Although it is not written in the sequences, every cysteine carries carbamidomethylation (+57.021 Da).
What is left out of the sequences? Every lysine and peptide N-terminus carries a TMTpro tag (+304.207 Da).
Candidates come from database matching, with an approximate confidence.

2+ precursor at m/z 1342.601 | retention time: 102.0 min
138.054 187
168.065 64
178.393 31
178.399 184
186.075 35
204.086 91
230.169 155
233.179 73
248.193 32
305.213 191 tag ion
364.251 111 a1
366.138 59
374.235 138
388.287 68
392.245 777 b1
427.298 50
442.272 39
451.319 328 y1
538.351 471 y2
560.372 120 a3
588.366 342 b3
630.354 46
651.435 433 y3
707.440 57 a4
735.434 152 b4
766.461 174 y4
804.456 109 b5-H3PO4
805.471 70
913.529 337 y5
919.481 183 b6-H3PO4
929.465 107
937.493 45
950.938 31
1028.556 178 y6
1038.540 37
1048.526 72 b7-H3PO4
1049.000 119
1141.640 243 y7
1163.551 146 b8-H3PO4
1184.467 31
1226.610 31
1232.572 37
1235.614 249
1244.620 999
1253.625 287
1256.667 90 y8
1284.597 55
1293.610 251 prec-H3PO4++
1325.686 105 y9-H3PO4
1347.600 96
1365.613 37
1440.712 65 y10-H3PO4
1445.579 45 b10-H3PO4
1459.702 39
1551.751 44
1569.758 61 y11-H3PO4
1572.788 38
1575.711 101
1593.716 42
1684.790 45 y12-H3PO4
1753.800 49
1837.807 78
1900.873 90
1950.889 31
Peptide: SPVFS[+79.9663]DEDS[+79.9663]DLDFDISK
How sure: 99%
Modifications: phosphorylation on S5 and phosphorylation on S9
Elemental formula: C99[13C]14H174N20[15N]4O46P2
Calculated monoisotopic mass: 2683.1840 Da
Matched intensity: 56%
Bond coverage: 11 of 16
Protein: U3 small nucleolar ribonucleoprotein protein MPP10 (MPHOSPH10, O00566)
Residues: 163-179
Observed mass: 2683.187 Da

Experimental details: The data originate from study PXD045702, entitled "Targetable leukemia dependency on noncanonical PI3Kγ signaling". Sample: Homo sapiens. Conditions of this sample: extract: phosphopeptide enrichment (Fe-NTA). Digest: trypsin. Spectra were recorded on Orbitrap Fusion Lumos using HCD fragmentation.